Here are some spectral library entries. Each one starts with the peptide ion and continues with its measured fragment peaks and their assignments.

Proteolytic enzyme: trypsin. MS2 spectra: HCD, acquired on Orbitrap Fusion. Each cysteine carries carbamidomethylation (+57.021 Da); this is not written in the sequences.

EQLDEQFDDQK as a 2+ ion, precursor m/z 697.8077
121.512  4, 126.848  5, 127.869  3, 129.066  14, 129.102  14 (y_1-H2O)
130.086  6 (y_1-NH3), 136.062  11, 136.076  14, 138.767  4, 147.076  5
147.113  16 (y_1), 152.057  11, 156.526  4, 166.890  4, 173.128  20
173.461  69, 175.119  9, 183.224  5, 186.087  5, 200.140  6
201.123  13, 212.103  7, 214.119  12, 216.098  7, 221.128  9
229.118  10, 240.098  31 (b_2-H2O), 241.082  5 (b_2-NH3), 249.123  15, 251.068  9
258.108  20 (b_2), 258.144  8 (y_2-NH3), 260.197  6, 275.172  12 (y_2), 296.006  5
296.309  5, 308.089  11, 317.108  5, 325.187  6, 327.203  37
343.161  7, 365.106  10, 373.134  5 (DEQ internal), 373.280  8, 390.200  7 (y_3)
440.287  28, 468.208  6 (b_4-H2O), 505.227  12 (y_4), 569.147  5, 652.293  13 (y_5)
674.317  7, 699.477  100, 763.324  6 (y_6-NH3), 783.470  5, 789.348  11
837.546  5, 861.436  5, 902.441  7, 909.395  8 (y_7), 911.532  6
935.919  5, 951.436  5, 1024.421  14 (y_8), 1137.505  18 (y_9)
Est. probability: 0.99

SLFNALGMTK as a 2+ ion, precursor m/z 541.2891
104.053  9 (imm. M), 120.081  40 (imm. F), 129.102  10 (y_1-H2O), 130.087  3 (y_1-NH3), 136.076  8
143.118  15 (LG-CO internal), 147.113  7 (y_1), 159.113  2, 166.086  2, 171.113  8 (LG internal)
173.129  100 (a_2), 173.465  12, 177.102  4, 185.165  3, 199.181  5
201.124  34 (b_2), 213.160  2, 215.139  3, 217.097  2, 221.129  9
228.135  3, 233.165  7 (LF-CO internal), 248.161  11 (y_2), 249.124  4, 261.160  4 (LF internal)
262.119  10 (FN internal), 299.062  4, 301.060  5, 303.171  3, 319.198  4
320.161  3, 333.156  4 (FNA internal), 348.192  3 (b_3), 355.714  4, 375.202  3 (LFN internal)
401.218  4, 418.034  3, 432.281  3, 436.223  20 (y_4), 441.231  3 (y_8²⁺)
516.247  2 (b_5-NH3), 532.301  2, 533.331  3, 549.307  14 (y_5), 570.362  3
594.325  5, 597.409  4, 604.367  4, 618.318  2, 620.344  18 (y_6)
641.399  3, 661.388  30, 707.409  6, 710.420  7, 718.370  3
728.430  8, 734.387  29 (y_7), 792.428  17, 827.500  7, 831.510  5
864.432  5 (y_8-NH3), 881.454  52 (y_8), 911.498  10, 972.573  3
Est. probability: 0.99

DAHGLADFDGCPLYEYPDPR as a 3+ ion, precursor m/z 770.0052
169.133  13, 171.113  8, 173.128  15, 173.466  12, 175.119  12 (y_1)
180.101  9, 183.149  19, 185.164  14, 187.144  9, 197.128  12
199.180  9, 200.139  24, 201.123  18, 211.144  11, 213.160  7
215.139  10, 227.175  8, 228.134  27, 229.118  9, 244.165  12
261.126  8, 272.171  100 (y_2), 284.197  14, 299.171  14, 310.212  9
314.170  10, 350.134  9, 484.249  8 (y_4), 494.235  8 (b_5), 541.297  7
548.266  13, 565.272  7 (b_6), 647.325  9, 680.299  13 (b_7), 704.356  48
731.372  8, 776.358  13 (y_6), 817.439  24, 878.396  7, 889.437  7
930.521  11, 939.419  20 (y_7), 942.394  7 (b_9), 978.464  23, 982.472  11
999.419  9 (b_10), 1011.515  8, 1060.523  8, 1068.435  8, 1082.541  22
1091.545  14, 1096.561  10, 1126.644  13, 1130.550  8, 1149.555  22 (y_9)
1159.444  24 (b_11), 1187.570  10, 1238.611  12, 1243.638  7, 1309.653  15
1413.693  7, 1414.721  7, 1416.747  8, 1417.750  10
Est. probability: 0.99

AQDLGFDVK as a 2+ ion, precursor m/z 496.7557
98.096  9, 101.071  7 (imm. Q), 110.071  17, 120.081  54 (imm. F), 126.091  23
129.102  24 (y_1-H2O), 130.086  10 (y_1-NH3), 131.118  11, 136.076  100, 143.118  6
147.113  20 (y_1), 157.133  22, 166.050  5, 169.097  6, 173.128  6
175.119  11, 177.102  7, 183.076  16 (b_2-NH3), 183.113  6, 185.128  7
185.165  8, 187.144  9, 200.103  16 (b_2), 200.139  15, 201.123  12
215.139  9, 219.149  16, 225.123  5, 231.170  19, 233.165  13
237.123  9, 242.150  7, 246.181  18 (y_2), 247.108  14, 249.098  9
249.160  10, 265.118  9, 267.109  15, 283.144  38, 311.139  15
315.130  8 (b_3), 360.192  10, 380.194  6, 413.215  9, 431.251  9
432.256  10, 440.256  8, 456.757  8, 465.233  5, 492.249  7
500.320  8, 565.298  13 (y_5), 613.404  9, 632.836  7, 647.372  13
678.383  9 (y_6), 749.387  15, 793.409  25 (y_7), 796.419  5, 797.422  9
810.436  19, 846.430  6, 867.504  8, 929.459  10
Est. probability: 0.99